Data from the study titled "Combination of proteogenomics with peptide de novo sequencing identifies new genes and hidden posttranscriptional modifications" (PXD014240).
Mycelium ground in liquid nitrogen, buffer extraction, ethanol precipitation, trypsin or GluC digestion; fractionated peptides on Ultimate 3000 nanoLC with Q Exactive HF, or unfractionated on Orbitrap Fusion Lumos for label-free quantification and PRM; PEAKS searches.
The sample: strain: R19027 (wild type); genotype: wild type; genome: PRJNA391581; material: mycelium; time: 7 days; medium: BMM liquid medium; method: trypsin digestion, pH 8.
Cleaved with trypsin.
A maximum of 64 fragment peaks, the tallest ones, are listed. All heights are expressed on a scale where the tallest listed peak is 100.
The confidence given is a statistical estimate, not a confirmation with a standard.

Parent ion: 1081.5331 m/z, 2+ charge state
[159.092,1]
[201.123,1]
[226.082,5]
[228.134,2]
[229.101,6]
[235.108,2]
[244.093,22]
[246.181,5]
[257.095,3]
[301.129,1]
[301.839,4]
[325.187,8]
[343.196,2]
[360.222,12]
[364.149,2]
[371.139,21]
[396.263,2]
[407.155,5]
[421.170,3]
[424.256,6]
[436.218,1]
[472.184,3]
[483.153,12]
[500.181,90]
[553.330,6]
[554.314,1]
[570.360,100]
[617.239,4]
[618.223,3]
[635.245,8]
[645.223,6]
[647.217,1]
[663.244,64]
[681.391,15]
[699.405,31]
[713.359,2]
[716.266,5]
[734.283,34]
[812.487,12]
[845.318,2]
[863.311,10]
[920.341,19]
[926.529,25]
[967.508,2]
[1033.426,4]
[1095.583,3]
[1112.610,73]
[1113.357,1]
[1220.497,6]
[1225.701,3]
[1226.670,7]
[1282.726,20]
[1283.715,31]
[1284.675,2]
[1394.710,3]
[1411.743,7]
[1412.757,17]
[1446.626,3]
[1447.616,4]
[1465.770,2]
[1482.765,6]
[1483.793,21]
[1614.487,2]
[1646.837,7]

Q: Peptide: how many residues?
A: 18 residues.

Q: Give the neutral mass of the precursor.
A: Result 2161.052 Da; calc: (m/z − 1.00728) × 2.

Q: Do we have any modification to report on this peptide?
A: Yes, the peptide carries carbamidomethylation on C1.

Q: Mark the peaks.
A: y2 = 246.18; y3 = 360.22; y5 = 570.36; y6 = 699.41; y7 = 812.49; y8 = 926.53; y9 = 1112.61; y10 = 1225.70; y11 = 1282.73; y12 = 1411.74; y3-NH3 = 343.20; y5-NH3 = 553.33; y6-H2O = 681.39; y9-NH3 = 1095.58; y13-NH3 = 1465.77; b3-NH3 = 371.14; b4-NH3 = 500.18; b5-NH3 = 663.24; b6-NH3 = 734.28; b8-NH3 = 920.34; b9-NH3 = 1033.43; b12-NH3 = 1446.63; int. NE-H2O = 226.08; int. IN = 228.13; int. YA = 235.11; int. NE = 244.09; int. WN = 301.13; int. PLN = 325.19; int. EYA = 364.15; int. NEY = 407.16; int. YAEG = 421.17; int. PLNV = 424.26; imm. W = 159.09

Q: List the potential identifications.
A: C(+57.02)INEYAEGIWNIEPLNVK
P(correct): 0.99
Runners-up: none

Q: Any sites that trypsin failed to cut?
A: No missed sites.

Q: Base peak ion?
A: m/z 570.360 is labelled y5, which refers to the last 5 residues (PLNVK), charge 1+.

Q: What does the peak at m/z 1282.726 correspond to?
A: The m/z 1282.726 peak is y11, meaning the last 11 residues (GIWNIEPLNVK), charge 1+.

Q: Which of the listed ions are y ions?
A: y2, y3, y5, y6, y7, y8, y9, y10, y11 and y12.